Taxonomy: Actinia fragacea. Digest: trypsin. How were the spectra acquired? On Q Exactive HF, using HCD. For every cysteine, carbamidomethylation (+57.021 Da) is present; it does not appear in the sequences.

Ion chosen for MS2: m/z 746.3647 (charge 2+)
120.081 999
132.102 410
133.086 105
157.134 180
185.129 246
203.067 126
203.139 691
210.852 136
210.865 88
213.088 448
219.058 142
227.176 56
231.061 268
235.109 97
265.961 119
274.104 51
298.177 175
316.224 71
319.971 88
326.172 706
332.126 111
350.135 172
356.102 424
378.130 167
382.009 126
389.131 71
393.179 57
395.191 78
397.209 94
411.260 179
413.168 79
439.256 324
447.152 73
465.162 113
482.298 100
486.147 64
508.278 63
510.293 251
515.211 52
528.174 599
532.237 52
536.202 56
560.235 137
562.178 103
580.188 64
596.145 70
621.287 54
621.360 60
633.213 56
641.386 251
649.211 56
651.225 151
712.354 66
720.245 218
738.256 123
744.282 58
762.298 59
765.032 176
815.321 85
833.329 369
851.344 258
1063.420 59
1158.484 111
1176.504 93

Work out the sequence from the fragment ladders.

Taking the precursor at m/z 746.3647 with its charge of 2+, we get a neutral mass of 1490.715 Da.

y series, read from the C-terminus, beginning at water plus a proton (19.018):
y1 132.102: +113.084 = L/I
y2 203.139: +71.037 = A
y3 316.224: +113.085 = L/I
y ion 641.386: +325.162 = residues left unassigned
MH+ minus the last y ion: 850.34 = residues left unassigned

The b ions, taken from the N-terminus, build up from a proton (1.007):
b2 231.061: +230.054 = a gap consistent with D + D
b3 378.130: +147.069 = F
b4 465.162: +87.032 = S
b5 580.188: +115.026 = D
b6 651.225: +71.037 = A
b7 738.256: +87.031 = S
b8 851.344: +113.088 = L/I
b10 1063.420: +212.076 = a gap that could be D + P
b11 1176.504: +113.084 = L/I
Subtract the last b ion from the whole peptide (MH+, less water): 297.21 = residues left unassigned

From these steps alone: (230.054 Da)FSDASL(212.076 Da)LLAL. Leu and Ile weigh the same, so both are written L.

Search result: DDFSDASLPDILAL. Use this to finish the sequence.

DD accounts for the 230.054 gap (calc. 230.054).
PD accounts for the 212.076 gap (calc. 212.080).
The peptide's calculated mass is 1490.714 Da.

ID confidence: confident
Peak labels: 120.081 is imm. F; 326.172 is internal LPD; 203.139 is y2; 213.088 is internal PD; 132.102 is y1; 833.329 is b8-H2O; 439.256 is internal LPDI; 231.061 is b2; 851.344 is b8; 510.293 is internal PDILA; 641.386 is y6; 185.129 is y2-H2O; 720.245 is b7-H2O; 298.177 is internal SLP; 350.135 is a3; 378.130 is b3; 651.225 is b6; 203.067 is a2; 738.256 is b7; 465.162 is b4; 1158.484 is b11-H2O; 562.178 is b5-H2O; 235.109 is internal FS; 1176.504 is b11; 447.152 is b4-H2O; 316.224 is y3; 580.188 is b5; 1063.420 is b10; 633.213 is b6-H2O; 227.176 is internal IL; 274.104 is internal SDA